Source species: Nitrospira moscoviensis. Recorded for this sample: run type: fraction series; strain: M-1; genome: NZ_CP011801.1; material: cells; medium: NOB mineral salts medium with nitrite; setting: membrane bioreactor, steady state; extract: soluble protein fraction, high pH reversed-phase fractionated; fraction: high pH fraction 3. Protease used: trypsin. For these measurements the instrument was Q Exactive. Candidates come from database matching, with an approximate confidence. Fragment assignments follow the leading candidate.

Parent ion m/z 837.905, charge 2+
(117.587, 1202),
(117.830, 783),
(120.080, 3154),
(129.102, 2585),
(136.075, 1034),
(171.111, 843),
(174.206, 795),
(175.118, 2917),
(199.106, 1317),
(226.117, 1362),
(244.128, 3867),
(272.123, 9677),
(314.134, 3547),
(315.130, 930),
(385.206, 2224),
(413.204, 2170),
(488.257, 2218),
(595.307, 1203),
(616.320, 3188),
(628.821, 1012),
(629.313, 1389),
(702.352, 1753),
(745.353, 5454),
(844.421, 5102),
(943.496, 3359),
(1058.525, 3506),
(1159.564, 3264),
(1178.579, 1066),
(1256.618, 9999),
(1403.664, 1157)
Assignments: 175.12 -> y1 +R; 488.26 -> y5; 616.32 -> y6 +Q; 745.35 -> y7 +E; 844.42 -> y8 +V; 943.50 -> y9 +V; 1058.53 -> y10 +D; 1159.56 -> y11 +T; 1256.62 -> y12 +P; 628.82 -> y12²⁺; 1403.66 -> y13 +F; 702.35 -> y13²⁺; 272.12 -> b3 +DGV; 244.13 -> a3; 171.11 -> internal PT-CO; 199.11 -> internal PT; 314.13 -> internal PTD; 315.13 -> internal EQG; 413.20 -> internal PTDV; 120.08 -> Imm-F
Proposed sequence: DGVFPTDVVEQGQGAR
Reliability: 0.99
Formula: C71H111N21O26
Theoretical neutral mass: 1673.8009 Da
Intensity explained: 83%
Backbone bonds with an ion: 10 of 15
Observed mass: 1673.795 Da